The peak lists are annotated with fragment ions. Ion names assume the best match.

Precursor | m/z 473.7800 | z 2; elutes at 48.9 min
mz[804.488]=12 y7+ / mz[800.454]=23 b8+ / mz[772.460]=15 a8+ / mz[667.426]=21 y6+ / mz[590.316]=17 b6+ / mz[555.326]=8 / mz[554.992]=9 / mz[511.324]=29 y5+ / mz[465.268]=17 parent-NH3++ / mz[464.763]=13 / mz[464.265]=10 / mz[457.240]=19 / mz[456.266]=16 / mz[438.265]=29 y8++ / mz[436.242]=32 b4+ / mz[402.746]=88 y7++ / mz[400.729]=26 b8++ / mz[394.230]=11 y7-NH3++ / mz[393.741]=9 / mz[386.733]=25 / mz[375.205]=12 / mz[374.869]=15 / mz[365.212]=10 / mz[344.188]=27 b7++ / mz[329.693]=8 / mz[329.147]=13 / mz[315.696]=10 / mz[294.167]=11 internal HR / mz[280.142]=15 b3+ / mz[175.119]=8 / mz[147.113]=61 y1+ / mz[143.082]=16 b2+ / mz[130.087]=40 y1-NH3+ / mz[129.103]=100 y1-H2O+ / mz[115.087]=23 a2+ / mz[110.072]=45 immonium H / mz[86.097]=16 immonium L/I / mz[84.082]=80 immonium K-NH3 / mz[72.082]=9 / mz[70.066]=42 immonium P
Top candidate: AAHRPGPLK
Conf.: fairly high, 90%
Elemental formula: C42H71N15O10 | Mass error: -5.7 ppm | Explained intensity: 81% | Bonds covered: 7 of 8 | Precursor neutral mass: 945.545 Da

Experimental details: Organism of origin: Homo sapiens. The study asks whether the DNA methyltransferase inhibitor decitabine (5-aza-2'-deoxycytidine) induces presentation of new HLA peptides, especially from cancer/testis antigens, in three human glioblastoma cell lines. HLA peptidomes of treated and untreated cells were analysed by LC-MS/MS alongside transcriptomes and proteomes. Recorded for this sample: material: glioblastoma cell line cells. How were the ions fragmented? By HCD.